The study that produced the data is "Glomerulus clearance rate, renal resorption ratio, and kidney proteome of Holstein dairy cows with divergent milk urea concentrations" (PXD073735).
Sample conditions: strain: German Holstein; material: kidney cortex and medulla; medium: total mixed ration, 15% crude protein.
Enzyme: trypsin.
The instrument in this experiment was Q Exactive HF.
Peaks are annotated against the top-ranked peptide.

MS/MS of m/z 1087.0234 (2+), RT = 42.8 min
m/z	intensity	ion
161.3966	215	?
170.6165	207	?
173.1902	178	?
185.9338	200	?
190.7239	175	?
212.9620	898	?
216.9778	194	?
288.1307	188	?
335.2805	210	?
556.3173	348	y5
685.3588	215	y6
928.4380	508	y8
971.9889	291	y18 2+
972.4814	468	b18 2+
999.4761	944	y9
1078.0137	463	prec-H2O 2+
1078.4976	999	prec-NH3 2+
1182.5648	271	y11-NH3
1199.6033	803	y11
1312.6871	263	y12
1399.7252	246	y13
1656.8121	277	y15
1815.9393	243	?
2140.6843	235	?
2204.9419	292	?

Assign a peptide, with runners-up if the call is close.
DDKGTEQSITVAQDEGIRPN
Estimated confidence: almost certain

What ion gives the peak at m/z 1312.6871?
m/z 1312.6871: y12, the last 12 residues (ITVAQDEGIRPN), charge 1+.

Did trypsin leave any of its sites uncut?
It contains 1, located after K3.

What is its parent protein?
Acetyl-CoA acyltransferase 1 (ACAA1, Q3ZC41), residues 232 to 251.